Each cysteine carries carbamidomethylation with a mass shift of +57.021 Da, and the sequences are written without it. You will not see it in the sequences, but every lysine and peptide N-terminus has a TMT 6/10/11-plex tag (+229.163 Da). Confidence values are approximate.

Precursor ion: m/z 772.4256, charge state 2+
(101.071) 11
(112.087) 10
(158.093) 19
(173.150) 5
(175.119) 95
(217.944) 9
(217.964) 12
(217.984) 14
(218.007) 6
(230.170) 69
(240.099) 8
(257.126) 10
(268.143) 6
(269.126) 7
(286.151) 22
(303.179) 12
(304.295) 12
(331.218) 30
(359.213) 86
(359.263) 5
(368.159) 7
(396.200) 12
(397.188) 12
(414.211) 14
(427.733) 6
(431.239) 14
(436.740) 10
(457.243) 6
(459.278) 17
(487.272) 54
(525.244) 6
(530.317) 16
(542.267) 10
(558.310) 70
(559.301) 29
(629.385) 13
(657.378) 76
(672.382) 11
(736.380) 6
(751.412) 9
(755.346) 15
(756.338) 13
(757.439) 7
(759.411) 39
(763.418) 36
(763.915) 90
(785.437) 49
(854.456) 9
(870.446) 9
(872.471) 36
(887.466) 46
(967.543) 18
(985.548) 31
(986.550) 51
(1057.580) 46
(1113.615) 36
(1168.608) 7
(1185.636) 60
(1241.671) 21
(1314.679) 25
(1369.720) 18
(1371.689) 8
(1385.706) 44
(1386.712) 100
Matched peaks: 175.119 y1, 763.915 precursor-NH3^2, 359.213 b1, 657.378 b4, 558.310 b3, 230.170 whole tag, 1185.636 y10, 487.272 b2, 986.550 y8, 785.437 b5, 1057.580 y9, 887.466 y7, 759.411 y6, 1113.615 b8, 763.418 precursor-H2O^2, 872.471 b6, 985.548 b7, 331.218 a1, 559.301 y4, 286.151 y2-NH3, 1241.671 b9, 158.093 y1-NH3, 1369.720 b10, 967.543 b7-H2O, 459.278 a2, 530.317 a3, 414.211 y3-NH3, 431.239 y3, 629.385 a4, 303.179 y2, 672.382 y5, 101.071 Imm-Q, 112.087 Imm-R-NH3, 257.126 internal QQ, 542.267 y4-NH3, 870.446 y7-NH3, 854.456 b6-H2O, 757.439 a5, 1168.608 y10-NH3, 457.243 internal QSLQ
Candidate: EQAVQSLQQQR (prob. 99%)
Modified residues: only the fixed ones
Molecular formula: C61[13C]4H111N20[15N]O22
Error: +3.2 ppm
Bond coverage: 10 of 10
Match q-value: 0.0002
Measured neutral mass: 1542.837 Da
Order not shown by the fragments: none

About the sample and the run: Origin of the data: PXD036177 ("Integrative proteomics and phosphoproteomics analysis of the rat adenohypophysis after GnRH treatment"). Taxon: Rattus norvegicus. The sample: material: adenohypophysis; multiplexed conditions: negative control and GnRH (gonadorelin) treated. Proteins were cut into peptides with trypsin. Peptides were fragmented with HCD and the spectra were recorded on Q Exactive HF.